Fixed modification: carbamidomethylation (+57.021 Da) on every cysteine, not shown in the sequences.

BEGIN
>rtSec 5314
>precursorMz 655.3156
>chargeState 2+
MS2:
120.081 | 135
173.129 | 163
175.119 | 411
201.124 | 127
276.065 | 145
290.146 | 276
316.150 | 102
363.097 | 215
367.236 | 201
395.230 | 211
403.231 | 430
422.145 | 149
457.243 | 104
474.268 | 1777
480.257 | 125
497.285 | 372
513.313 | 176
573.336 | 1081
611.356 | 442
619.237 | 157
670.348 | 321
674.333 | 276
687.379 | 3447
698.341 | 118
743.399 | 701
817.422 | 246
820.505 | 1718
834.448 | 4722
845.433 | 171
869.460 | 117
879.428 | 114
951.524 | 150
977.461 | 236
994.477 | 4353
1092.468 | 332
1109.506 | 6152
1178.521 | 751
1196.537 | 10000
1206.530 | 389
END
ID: ISDCFNVAIDR - secure
Modifications: only the fixed ones | Molecular formula: C55H88N16O19S | Monoisotopic mass: 1308.6132 Da | Precursor mass error: +2.6 ppm | Intensity explained: 86% | Source protein: Micronemal protein 1 galectin-like domain-containing protein (BN1205_034010, B9QG92) | Position in protein: 241-251 | Taxon: Toxoplasma gondii | Observed mass: 1308.617 Da | Stretches of unproven order: none
Fragment ions:
120.081: Imm-F
173.129: a2
175.119: y1
201.124: b2
276.065: internal-DC
290.146: y2
316.150: b3
363.097: internal-SDC
403.231: y3
457.243: y4-NH3
474.268: y4
573.336: y5
670.348: y6-NH3
687.379: y6
817.422: y7-NH3
834.448: y7
977.461: y8-NH3
994.477: y8
1109.506: y9
1178.521: y10-H2O
1196.537: y10

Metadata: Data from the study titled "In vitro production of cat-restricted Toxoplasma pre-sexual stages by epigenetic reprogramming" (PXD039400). Species in the dataset: Homo sapiens and Toxoplasma gondii RH. Sample conditions: strain: RH AP2XII-1 mAID / AP2XI-2 mAID; material: infected human foreskin fibroblast cells; genotype: AP2XII-1 and AP2XI-2 conditional double knockdown (auxin-inducible degron); treatment: indole-3-acetic acid (AP2 depletion); time: 48 h; medium: DMEM with 10% fetal bovine serum. Proteins were proteolysed with trypsin. The experiment used Q Exactive HF as its mass spectrometer.